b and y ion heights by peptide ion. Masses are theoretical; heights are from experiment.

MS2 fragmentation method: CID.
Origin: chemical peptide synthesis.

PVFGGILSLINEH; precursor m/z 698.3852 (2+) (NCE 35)
    1199.6418 [1000] [y11]
    825.4465 [980] [y7]
    712.3624 [670] [y6]
    1052.5735 [450] [y10]
    571.3239 [410] [b6]
    512.2463 [270] [y4]
    684.4079 [260] [b7]
    625.3304 [250] [y5]
    995.5520 [240] [y9]
    399.1623 [220] [y3]
    997.6081 [190] [b10]
    458.2398 [150] [b5]
    938.5306 [150] [y8]
    771.4399 [130] [b8]
    1240.6936 [120] [b12]
    344.1969 [110] [b3]
    600.3246 [110] [y11 2+]
    884.5240 [100] [b9]
    401.2183 [60] [b4]
    285.1194 [30] [y2]
    649.8588 [30] [y12 2+]
    1111.6510 [30] [b11]
    1298.7103 [30] [y12]
    197.1284 [20] [b2]
    413.2269 [20] [y7 2+]
    526.7904 [20] [y10 2+]

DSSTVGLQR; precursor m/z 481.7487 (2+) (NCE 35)
    473.2831 [1000] [y4]
    572.3515 [210] [y5]
    175.1190 [100] [y1]
    303.1775 [100] [y2]
    673.3992 [100] [y6]
    760.4312 [100] [y7]
    380.7192 [90] [y7 2+]
    490.2144 [70] [b5]
    391.1460 [60] [b4]
    416.2616 [60] [y3]
    660.3199 [60] [b7]
    203.0663 [40] [b2]
    424.2352 [40] [y8 2+]
    788.3785 [40] [b8]
    237.1452 [30] [y4 2+]
    547.2358 [30] [b6]
    290.0983 [20] [b3]
    337.2032 [20] [y6 2+]

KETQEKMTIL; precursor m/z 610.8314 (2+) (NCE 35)
    545.2841 [1000] [b9 2+]
    488.7420 [190] [b8 2+]
    963.5179 [170] [y8]
    1092.5605 [160] [y9]
    875.4291 [150] [b7]
    616.2937 [130] [b5]
    744.3887 [130] [b6]
    976.4768 [130] [b8]
    245.1860 [90] [y2]
    258.1448 [80] [b2]
    359.1925 [80] [b3]
    546.7839 [70] [y9 2+]
    438.2182 [60] [b7 2+]
    487.2511 [60] [b4]
    482.2626 [40] [y8 2+]
    346.2336 [30] [y3]
    734.4117 [30] [y6]
    367.7095 [20] [y6 2+]
    372.6980 [20] [b6 2+]
    477.2741 [20] [y4]
    605.3691 [20] [y5]
    862.4703 [20] [y7]
    1089.5609 [20] [b9]
    431.7388 [10] [y7 2+]

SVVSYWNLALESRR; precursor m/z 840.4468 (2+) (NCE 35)
    747.3966 [1000] [y12 2+]
    418.2521 [912] [y3]
    697.8624 [912] [y11 2+]
    1505.7747 [912] [b13]
    654.3464 [618] [y10 2+]
    731.4158 [441] [y6]
    796.9308 [382] [y13 2+]
    1144.6222 [382] [y9]
    949.4778 [323] [b8]
    958.5428 [323] [y8]
    572.8147 [294] [y9 2+]
    660.3787 [265] [y5]
    373.2082 [206] [b4]
    722.3508 [206] [b6]
    547.2947 [177] [y4]
    1020.5149 [177] [b9]
    1262.6416 [177] [b11]
    1394.7175 [177] [y11]
    536.2715 [147] [b5]
    286.1761 [118] [b3]
    479.7751 [118] [y8 2+]
    753.3910 [118] [b13 2+]
    1133.5990 [118] [b10]
    1307.6855 [118] [y10]
    422.7536 [88] [y7 2+]
    331.2201 [59] [y2]
    1493.7859 [59] [y12]

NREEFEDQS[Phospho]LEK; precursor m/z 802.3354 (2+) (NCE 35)
    745.3140 [1000] [y11 2+]
    920.3745 [470] [b7]
    529.2365 [120] [b4]
    667.2634 [120] [y10 2+]
    1457.5581 [110] [b11]
    1048.4330 [100] [b8]
    676.3049 [80] [b5]
    1075.4343 [70] [y8]
    684.2964 [60] [y5]
    389.2395 [50] [y3]
    556.2378 [50] [y4]
    271.1513 [30] [b2]
    400.1939 [30] [b3]
    602.7421 [30] [y9 2+]
    276.1554 [20] [y2]
    524.7202 [20] [b8 2+]
    538.2208 [20] [y8 2+]
    729.2827 [20] [b11 2+]
    805.3475 [20] [b6]
    928.3659 [20] [y7]
    403.1774 [10] [b6 2+]
    1204.4769 [10] [y9]
    1333.5195 [10] [y10]

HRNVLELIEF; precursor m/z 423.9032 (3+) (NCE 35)
    552.8116 [1000] [b9 2+]
    166.0863 [270] [y1]
    488.2903 [250] [b8 2+]
    295.1288 [80] [y2]
    310.6850 [20] [b5 2+]
    375.2063 [20] [b6 2+]
    408.2102 [20] [b3]

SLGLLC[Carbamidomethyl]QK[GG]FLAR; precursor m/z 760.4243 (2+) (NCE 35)
    660.3663 [1000] [y10 2+]
    1036.5356 [540] [y7]
    1149.6198 [380] [y8]
    876.5050 [350] [y6]
    506.3085 [320] [y4]
    631.8555 [260] [y9 2+]
    575.3135 [240] [y8 2+]
    748.4464 [240] [y5]
    246.1561 [180] [y2]
    1014.5401 [180] [b8]
    716.9083 [150] [y11 2+]
    1274.6925 [150] [b10]
    1345.7296 [150] [b11]
    359.2401 [140] [y3]
    371.2289 [140] [b4]
    644.3436 [140] [b6]
    258.1448 [130] [b3]
    484.3130 [120] [b5]
    1161.6085 [110] [b9]
    637.8499 [90] [b10 2+]
    507.7737 [70] [b8 2+]
    518.7715 [60] [y7 2+]
    1319.7252 [60] [y10]
    438.7561 [50] [y6 2+]
    673.3685 [30] [b11 2+]
    581.3079 [20] [b9 2+]
    772.4022 [10] [b7]

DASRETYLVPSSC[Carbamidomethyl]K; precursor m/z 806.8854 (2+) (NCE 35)
    1035.5105 [1000] [b9]
    578.2603 [770] [y5]
    749.3719 [210] [y13 2+]
    936.4421 [150] [b8]
    677.3287 [100] [y6]
    790.4128 [50] [y7]
    394.1755 [40] [y3]
    307.1435 [30] [y2]
    481.2075 [30] [y4]
    660.2947 [30] [b6]
    823.3581 [30] [b7]
    1219.5953 [30] [b11]
    1306.6273 [20] [b12]
    1466.6581 [20] [b13]
    430.2045 [10] [b4]
    559.2471 [10] [b5]
    1054.5238 [10] [y9]